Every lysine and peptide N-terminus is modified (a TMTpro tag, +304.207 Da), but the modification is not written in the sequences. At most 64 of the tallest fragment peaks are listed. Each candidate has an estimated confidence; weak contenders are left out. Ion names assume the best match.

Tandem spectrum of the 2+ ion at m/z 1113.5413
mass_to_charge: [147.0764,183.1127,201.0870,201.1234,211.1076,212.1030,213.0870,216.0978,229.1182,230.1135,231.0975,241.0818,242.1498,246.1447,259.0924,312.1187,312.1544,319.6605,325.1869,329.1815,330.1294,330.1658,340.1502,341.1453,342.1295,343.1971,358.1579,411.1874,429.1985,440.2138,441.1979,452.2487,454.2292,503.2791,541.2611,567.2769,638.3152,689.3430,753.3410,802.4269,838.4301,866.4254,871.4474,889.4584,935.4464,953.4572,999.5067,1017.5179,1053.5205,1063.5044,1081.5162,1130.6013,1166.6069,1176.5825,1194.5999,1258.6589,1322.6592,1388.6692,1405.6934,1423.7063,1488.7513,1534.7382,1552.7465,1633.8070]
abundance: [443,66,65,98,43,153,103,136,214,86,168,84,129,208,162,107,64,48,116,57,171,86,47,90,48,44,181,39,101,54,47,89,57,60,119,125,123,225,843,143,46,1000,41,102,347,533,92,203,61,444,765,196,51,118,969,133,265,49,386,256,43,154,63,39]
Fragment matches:
y1 +Q: 147.0764
y2 +V: 246.1447
b1 +M[Oxidation]: 452.2487
b2 +D: 567.2769
b3 +A: 638.3152
b4 +D: 753.3410
b5 +L: 866.4254
b6 +S: 953.4572
b7 +Q: 1081.5162
b8 +L: 1194.5999
b9 +Q: 1322.6592
b10 +T: 1423.7063
b11 +E: 1552.7465
y2-NH3: 229.1182
y4-NH3: 429.1985
b2-CH4SO: 503.2791
b4-CH4SO: 689.3430
b5-CH4SO: 802.4269
b6-CH4SO: 889.4584
b6-H2O: 935.4464
b7-CH4SO: 1017.5179
b7-H2O: 1063.5044
b8-CH4SO: 1130.6013
b8-H2O: 1176.5825
b9-CH4SO: 1258.6589
b10-H2O: 1405.6934
b11-CH4SO: 1488.7513
b11-H2O: 1534.7382
b12-H2O: 1633.8070
a5: 838.4301
a7: 1053.5205
a8: 1166.6069
int. LS-H2O: 183.1127
int. EA: 201.0870
int. LS: 201.1234
int. QT-H2O: 212.1030
int. TE-H2O: 213.0870
int. SQ: 216.0978
int. QT: 230.1135
int. TE: 231.0975
int. EE-H2O: 241.0818
int. QL: 242.1498
int. EE: 259.0924
int. EEA-H2O: 312.1187
int. TEV-H2O: 312.1544
int. LQT-H2O: 325.1869
int. LSQ: 329.1815
int. EEA: 330.1294
int. TEV: 330.1658
int. EVE-H2O: 340.1502
int. LQT: 343.1971
int. EVE: 358.1579
Likeliest peptide: M[Oxidation]DADLSQLQTEVEEAVQ
Posterior probability: 99%
Chemical formula: C86[13C]7H153N21[15N]2O37S
Calculated monoisotopic mass: 2225.0694 Da
Matched intensity: 94%
Cleavages seen: 13 of 16
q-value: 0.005
Taxon: Homo sapiens
Neutral mass: 2225.068 Da
Order not fixed by the main ion series: V12-A15

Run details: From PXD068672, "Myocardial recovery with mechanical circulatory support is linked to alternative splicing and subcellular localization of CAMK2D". Organism: Homo sapiens. SP3 digestion with Lys-C/trypsin, serial TiO2 then Fe-NTA phosphopeptide enrichment, TMTpro labelling, high-pH reversed-phase fractionation into 12 fractions, nanoLC C18 on Q Exactive HF-X, MS2 by HCD. Conditions of this sample: material: left ventricular myocardium. The protease used was trypsin. The mass spectrometer used for acquisition was Q Exactive HF-X. Fragment peaks have been charge-reduced to 1+ wherever their charge could be determined.